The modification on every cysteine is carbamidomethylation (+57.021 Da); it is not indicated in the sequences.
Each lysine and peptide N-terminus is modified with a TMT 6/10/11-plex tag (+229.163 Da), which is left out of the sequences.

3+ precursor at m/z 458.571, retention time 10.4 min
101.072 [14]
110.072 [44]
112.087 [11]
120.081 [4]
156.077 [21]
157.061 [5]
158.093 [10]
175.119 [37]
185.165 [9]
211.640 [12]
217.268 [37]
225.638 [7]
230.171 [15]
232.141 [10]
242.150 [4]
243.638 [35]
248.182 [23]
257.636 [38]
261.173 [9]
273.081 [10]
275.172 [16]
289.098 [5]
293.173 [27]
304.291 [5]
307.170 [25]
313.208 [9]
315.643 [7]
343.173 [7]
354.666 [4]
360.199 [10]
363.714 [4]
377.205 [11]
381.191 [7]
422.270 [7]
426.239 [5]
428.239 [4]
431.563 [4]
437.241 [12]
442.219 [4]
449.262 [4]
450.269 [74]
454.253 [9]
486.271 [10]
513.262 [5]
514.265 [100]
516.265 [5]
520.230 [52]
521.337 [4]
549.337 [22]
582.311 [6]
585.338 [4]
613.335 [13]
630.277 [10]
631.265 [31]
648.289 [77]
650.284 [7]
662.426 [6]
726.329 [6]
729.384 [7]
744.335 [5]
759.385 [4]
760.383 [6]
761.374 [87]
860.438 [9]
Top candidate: M(ox)HVLQCQGR, very high
Modifications: oxidation on M1 | Molecular formula: C53[13C]4H97N18[15N]O16S2 | Theoretical neutral mass: 1372.6907 Da | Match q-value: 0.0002 | Protein: Complement component C7 (C7, A0ABK0M8W6) | Location: 726-734 | Protein's organism: Rattus norvegicus | Observed mass: 1372.691 Da | Residues the ladder does not order: none
Peak annotations:
| m/z | ion |
|---|---|
| 101.07 | imm. Q |
| 110.07 | imm. H |
| 112.09 | imm. R-NH3 |
| 158.09 | y1-NH3 |
| 175.12 | y1 |
| 230.17 | cleaved tag |
| 232.14 | y2 |
| 242.15 | int LQ |
| 257.64 | b2^2 |
| 289.10 | int QC |
| 307.17 | b3^2 |
| 343.17 | y3-NH3 |
| 360.20 | y3 |
| 363.71 | b4^2 |
| 377.21 | b1 |
| 381.19 | y6^2 |
| 437.24 | p-CH4SO^3 |
| 450.27 | b2-CH4SO |
| 486.27 | a2 |
| 514.27 | b2 |
| 520.23 | y4 |
| 549.34 | b3-CH4SO |
| 585.34 | a3 |
| 613.34 | b3 |
| 631.27 | y5-NH3 |
| 648.29 | y5 |
| 761.37 | y6 |
| 860.44 | y7 |

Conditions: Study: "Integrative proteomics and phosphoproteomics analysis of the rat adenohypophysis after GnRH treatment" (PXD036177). The sample was taken from Rattus norvegicus. For digestion, trypsin was used. Instrument and fragmentation method: Q Exactive HF, HCD.